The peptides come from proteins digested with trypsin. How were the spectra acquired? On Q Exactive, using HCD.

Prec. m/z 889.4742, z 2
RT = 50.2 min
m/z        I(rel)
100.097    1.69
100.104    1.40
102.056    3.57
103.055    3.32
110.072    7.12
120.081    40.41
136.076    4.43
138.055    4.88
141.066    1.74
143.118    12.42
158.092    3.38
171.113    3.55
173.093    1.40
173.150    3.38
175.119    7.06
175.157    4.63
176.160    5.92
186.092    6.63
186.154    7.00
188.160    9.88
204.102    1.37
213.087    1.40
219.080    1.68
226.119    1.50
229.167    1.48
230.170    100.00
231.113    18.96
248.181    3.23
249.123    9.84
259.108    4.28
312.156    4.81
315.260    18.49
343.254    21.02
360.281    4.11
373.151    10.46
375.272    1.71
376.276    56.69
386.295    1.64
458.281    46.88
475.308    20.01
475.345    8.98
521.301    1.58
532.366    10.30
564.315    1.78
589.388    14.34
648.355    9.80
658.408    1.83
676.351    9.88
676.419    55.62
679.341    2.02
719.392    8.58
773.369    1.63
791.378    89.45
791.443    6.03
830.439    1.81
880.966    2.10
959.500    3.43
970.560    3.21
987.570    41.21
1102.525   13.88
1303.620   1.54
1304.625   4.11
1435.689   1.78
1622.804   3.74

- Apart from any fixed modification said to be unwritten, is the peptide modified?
  Modified: yes (a TMT 6/10/11-plex tag on the N-terminus, dioxidation on W3 and a TMT 6/10/11-plex tag on K12).

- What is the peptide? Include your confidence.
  {"[+229.1629]-LDW[+31.9898]DPVDSGGVK[+229.1629]": "fairly confident"}

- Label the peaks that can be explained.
  int(DP) 213.087
whole tag 230.170
int(DPV) 312.156
a(1) 315.260
b(1) 343.254
y(1) 376.276
b(2) 458.281
y(2) 475.345
y(3) 532.366
y(4) 589.388
a(3) 648.355
y(5)-H2O 658.408
b(3) 676.351
y(5) 676.419
b(4)-H2O 773.369
b(4) 791.378
y(6) 791.443
precursor-NH3++ 880.966
y(8) 987.570
b(7) 1102.525
y(11) 1435.689

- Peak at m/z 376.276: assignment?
  mz=376.276; ion=y(1); description=the last residue (K), charge 1+